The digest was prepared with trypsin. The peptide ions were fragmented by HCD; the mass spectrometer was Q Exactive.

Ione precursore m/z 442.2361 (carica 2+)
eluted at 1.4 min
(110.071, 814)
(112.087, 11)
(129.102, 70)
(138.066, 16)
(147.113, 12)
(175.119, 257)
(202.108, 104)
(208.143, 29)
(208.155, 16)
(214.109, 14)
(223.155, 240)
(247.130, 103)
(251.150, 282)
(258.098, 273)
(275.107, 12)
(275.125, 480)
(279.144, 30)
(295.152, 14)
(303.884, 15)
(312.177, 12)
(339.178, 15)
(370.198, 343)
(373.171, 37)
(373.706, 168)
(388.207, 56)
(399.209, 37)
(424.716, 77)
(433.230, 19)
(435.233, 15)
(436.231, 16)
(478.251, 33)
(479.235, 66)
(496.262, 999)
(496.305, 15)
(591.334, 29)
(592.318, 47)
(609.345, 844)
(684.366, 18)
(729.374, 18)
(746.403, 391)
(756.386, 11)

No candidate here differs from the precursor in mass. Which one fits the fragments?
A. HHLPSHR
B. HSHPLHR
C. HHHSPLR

Result: A, HHLPSHR. Per candidate, the matched b and y ions number 9 for A, 4 for B and 5 for C.

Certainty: 0.99
Ion assignments:
110.07: Imm-H
112.09: Imm-R-NH3
175.12: y1
223.16: internal-HL-CO
247.13: a2
251.15: internal-HL
275.13: b2
295.15: y2-NH3
312.18: y2
370.20: b3-H2O
373.71: y6++
388.21: b3
399.21: y3
433.23: precursor-H2O++
435.23: internal-HLPS
478.25: y4-H2O
479.24: y4-NH3
496.26: y4
591.33: y5-H2O
592.32: y5-NH3
609.35: y5
729.37: y6-NH3
746.40: y6